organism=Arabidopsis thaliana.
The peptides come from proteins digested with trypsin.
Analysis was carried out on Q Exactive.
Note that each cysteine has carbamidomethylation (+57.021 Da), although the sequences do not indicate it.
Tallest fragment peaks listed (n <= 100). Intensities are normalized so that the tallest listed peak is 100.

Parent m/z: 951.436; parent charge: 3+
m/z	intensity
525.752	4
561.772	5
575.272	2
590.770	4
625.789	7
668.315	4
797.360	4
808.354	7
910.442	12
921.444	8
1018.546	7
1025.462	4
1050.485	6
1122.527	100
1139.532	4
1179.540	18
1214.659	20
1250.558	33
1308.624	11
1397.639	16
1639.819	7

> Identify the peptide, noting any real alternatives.
RFDSSTNLEEAFM[Oxidation]SVPDLETMNFR (confidence 99%)

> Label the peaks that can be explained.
{"b9++": 525.75, "y9++": 561.77, "b11++": 625.79, "y5": 668.32, "y6": 797.36, "b7": 808.35, "y7": 910.44, "b8": 921.44, "y8": 1025.46, "b9": 1050.49, "y9": 1122.53, "b10": 1179.54, "b11": 1250.56, "y11": 1308.62, "b12": 1397.64}

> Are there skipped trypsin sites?
Yes: after R1 (1 in all).